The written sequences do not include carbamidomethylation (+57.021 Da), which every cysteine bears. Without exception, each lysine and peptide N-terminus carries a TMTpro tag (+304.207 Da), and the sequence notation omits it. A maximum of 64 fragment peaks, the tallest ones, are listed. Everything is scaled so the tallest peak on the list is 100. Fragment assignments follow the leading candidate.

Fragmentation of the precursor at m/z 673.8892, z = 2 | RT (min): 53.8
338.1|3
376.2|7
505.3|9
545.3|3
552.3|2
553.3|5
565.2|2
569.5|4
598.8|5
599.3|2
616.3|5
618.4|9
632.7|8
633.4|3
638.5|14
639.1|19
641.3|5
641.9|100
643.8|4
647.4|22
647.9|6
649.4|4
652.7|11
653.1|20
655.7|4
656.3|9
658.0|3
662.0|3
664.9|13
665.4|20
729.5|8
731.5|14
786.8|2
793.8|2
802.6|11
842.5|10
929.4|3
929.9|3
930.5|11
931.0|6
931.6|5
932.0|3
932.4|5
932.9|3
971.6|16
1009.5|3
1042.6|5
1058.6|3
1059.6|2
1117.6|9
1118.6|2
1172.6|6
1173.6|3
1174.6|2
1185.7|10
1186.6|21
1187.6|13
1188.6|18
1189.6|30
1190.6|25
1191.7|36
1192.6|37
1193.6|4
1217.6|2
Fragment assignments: 376.2: b1+; 505.3: b2+; 545.3: y4+; 599.3: y5-NH3+; 616.3: y5+; 618.4: b3+; 664.9: precursor-H2O++; 729.5: y6+; 731.5: b4+; 802.6: b5+; 842.5: y7+; 930.5: b6+; 971.6: y8+; 1058.6: b7+; 1059.6: b7+ isotope; 1172.6: b8+; 1173.6: b8+ isotope
Potential peptides: {"AELLAQQNR": "99%"}
Formula: C51[13C]7H100N16[15N]2O18
Monoisotopic mass: 1345.7639 Da
Precursor error: -0.0 ppm
Matched intensity: 20%
Cleavages seen: 8 of 8
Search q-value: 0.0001

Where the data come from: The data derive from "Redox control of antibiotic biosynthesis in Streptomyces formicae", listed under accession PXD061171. Material from Streptomyces formicae was analysed. Experimental condition: material: whole-cell biomass; medium: SFM agar; time: 5 days growth. Proteolytic enzyme: trypsin. Instrument: Orbitrap Eclipse; fragmentation: CID. Low-resolution MS/MS; allow 0.5 m/z on fragment masses.